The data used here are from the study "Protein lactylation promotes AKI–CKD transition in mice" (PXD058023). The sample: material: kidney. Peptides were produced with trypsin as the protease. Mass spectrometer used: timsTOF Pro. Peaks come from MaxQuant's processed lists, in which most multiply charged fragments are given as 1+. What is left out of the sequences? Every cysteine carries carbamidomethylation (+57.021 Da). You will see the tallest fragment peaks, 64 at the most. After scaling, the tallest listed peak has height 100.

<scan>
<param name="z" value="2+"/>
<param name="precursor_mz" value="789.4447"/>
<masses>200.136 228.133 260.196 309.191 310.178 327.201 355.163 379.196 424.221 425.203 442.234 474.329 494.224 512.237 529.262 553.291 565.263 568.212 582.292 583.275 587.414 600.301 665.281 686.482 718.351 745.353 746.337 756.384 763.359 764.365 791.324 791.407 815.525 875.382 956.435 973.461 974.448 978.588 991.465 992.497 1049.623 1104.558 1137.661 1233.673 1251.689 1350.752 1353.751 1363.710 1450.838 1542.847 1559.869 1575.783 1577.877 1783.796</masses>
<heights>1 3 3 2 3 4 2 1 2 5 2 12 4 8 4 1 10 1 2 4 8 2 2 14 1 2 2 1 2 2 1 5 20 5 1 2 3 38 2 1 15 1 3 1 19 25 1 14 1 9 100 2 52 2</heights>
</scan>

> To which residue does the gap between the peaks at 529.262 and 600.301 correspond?
Between the peaks lies a gap of 71.039, matching alanine (A), for which the residue mass is 71.037.

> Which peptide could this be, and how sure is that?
{"QVVDSAYEVIK[hydroxyisobutyryl]LK": "fairly high"}

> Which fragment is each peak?
ion	m/z
y2 +LK	260.196
y3 +K[hydroxyisobutyryl]	474.329
y4 +I	587.414
y5 +V	686.482
y6 +E	815.525
y7 +Y	978.588
y8 +A	1049.623
y10 +DS	1251.689
y11 +V	1350.752
b2 +QV	228.133
b3 +V	327.201
b4 +D	442.234
b5 +S	529.262
b6 +A	600.301
b7 +Y	763.359
b9 +EV	991.465
b10 +I	1104.558
y10-H2O	1233.673
b3-H2O	309.191
b3-NH3	310.178
b4-H2O	424.221
b4-NH3	425.203
b5-NH3	512.237
b6-H2O	582.292
b6-NH3	583.275
b7-H2O	745.353
b7-NH3	746.337
b8-NH3	875.382
b9-H2O	973.461
b9-NH3	974.448
a2	200.136
precursor	1577.877

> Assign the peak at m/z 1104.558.
At m/z 1104.558 the ion is b10, which denotes the first 10 residues (QVVDSAYEVI), charge 1+.